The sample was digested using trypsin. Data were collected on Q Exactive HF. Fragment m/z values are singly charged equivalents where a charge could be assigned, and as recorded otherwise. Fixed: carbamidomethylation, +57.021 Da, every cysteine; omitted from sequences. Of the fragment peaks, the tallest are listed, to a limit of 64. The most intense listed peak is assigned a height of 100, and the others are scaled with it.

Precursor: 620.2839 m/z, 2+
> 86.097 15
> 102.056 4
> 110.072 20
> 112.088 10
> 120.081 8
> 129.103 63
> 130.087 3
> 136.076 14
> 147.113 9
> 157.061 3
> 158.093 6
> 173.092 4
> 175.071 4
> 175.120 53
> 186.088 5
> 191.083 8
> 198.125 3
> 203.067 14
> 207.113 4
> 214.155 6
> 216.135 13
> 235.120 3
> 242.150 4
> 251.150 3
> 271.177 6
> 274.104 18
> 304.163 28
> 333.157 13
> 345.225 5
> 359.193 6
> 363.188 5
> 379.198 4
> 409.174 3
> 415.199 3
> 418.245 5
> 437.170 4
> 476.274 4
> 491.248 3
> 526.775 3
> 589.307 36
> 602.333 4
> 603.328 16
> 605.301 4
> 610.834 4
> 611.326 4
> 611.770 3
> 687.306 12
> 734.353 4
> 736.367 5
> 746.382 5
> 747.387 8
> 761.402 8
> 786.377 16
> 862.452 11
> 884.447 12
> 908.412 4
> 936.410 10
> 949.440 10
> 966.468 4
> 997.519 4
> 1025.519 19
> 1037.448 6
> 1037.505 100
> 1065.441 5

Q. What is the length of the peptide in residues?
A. Residues: 10.

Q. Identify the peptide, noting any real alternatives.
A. SDAYVDREER (near certain)

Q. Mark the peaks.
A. 1037.505 (y8), 175.120 (y1), 589.307 (y4), 304.163 (y2), 274.104 (b3), 786.377 (y6-NH3), 203.067 (b2), 136.076 (imm. Y), 687.306 (y5-NH3), 936.410 (b8), 949.440 (y7-NH3), 112.088 (imm. R-NH3), 158.093 (y1-NH3), 175.071 (a2), 437.170 (b4), 908.412 (a8), 966.468 (y7), 102.056 (imm. E), 415.199 (y3-H2O), 611.770 (precursor-NH3++), 409.174 (a4)